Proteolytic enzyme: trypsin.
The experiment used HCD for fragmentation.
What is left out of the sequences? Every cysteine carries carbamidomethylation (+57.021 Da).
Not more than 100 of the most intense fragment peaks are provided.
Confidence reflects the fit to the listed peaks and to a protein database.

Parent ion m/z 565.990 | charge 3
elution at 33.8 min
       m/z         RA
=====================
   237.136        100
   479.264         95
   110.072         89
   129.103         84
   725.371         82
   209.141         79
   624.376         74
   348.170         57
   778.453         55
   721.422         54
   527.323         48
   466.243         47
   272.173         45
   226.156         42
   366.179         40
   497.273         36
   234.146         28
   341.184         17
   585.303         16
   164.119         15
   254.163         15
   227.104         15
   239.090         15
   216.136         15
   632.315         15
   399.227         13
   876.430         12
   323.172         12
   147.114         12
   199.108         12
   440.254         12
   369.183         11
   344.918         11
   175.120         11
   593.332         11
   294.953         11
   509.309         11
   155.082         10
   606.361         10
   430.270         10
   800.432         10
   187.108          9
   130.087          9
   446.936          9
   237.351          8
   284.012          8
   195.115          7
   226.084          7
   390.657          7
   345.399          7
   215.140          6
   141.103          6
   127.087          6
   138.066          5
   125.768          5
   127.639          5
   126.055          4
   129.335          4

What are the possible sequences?
HVEIPKDVGPPPPVSK
Match confidence: almost certain, 99%
Could also be: -

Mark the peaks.
110.072 is H immonium; 127.087 is int. GP-CO; 129.103 is y1-H2O; 130.087 is y1-NH3; 147.114 is y1; 155.082 is int. GP; 187.108 is int. VS; 195.115 is int. PP; 209.141 is a2; 216.136 is y2-H2O; 226.156 is int. PK; 234.146 is y2; 237.136 is b2; 341.184 is int. PKD; 348.170 is b3-H2O; 366.179 is b3; 430.270 is y4; 440.254 is int. PKDV; 479.264 is b4; 497.273 is int. PKDVG; 509.309 is y5-H2O; 527.323 is y5; 606.361 is y6-H2O; 624.376 is y6; 721.422 is y7; 778.453 is y8

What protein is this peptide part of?
Pyruvate dehydrogenase protein X component, mitochondrial (PDHX, O00330), residues 140 to 155.

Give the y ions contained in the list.
y1, y2, y4, y5, y6, y7 and y8.

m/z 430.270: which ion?
The m/z 430.270 peak is y4, meaning the last 4 residues (PVSK), charge 1+.